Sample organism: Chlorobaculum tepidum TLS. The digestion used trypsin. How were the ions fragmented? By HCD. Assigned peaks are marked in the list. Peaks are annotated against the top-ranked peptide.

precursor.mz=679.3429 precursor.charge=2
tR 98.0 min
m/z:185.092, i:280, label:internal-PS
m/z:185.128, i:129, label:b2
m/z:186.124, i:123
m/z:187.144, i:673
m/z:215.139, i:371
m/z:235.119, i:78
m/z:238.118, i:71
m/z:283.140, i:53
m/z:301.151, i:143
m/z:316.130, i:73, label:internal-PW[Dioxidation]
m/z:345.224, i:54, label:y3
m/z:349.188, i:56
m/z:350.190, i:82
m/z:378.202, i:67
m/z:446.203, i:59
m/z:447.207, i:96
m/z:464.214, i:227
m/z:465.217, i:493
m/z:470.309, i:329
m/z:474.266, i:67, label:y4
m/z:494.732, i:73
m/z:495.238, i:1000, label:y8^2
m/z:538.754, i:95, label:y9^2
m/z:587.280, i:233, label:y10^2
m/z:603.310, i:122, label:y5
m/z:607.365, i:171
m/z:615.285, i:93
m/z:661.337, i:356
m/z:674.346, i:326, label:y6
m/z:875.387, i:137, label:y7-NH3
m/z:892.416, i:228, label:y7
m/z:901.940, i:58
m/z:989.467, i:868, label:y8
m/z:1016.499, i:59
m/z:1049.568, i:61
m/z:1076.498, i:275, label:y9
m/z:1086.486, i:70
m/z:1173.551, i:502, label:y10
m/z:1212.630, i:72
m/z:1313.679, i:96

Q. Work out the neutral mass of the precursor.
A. M = (m/z − 1.00728) × 2 = 1356.671 Da.

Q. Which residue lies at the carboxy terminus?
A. Arginine, written R.

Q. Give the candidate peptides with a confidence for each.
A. {"ALPSPW[Dioxidation]AEEVAR": "90%"}

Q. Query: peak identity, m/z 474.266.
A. m/z 474.266 = y4; the last 4 residues (EVAR), charge 1+.

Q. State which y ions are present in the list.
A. y3, y4, y5, y6, y7, y8, y9 and y10.

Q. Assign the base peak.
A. Peak at m/z 495.238, assigned y8^2: the last 8 residues (PWAEEVAR), charge 2+.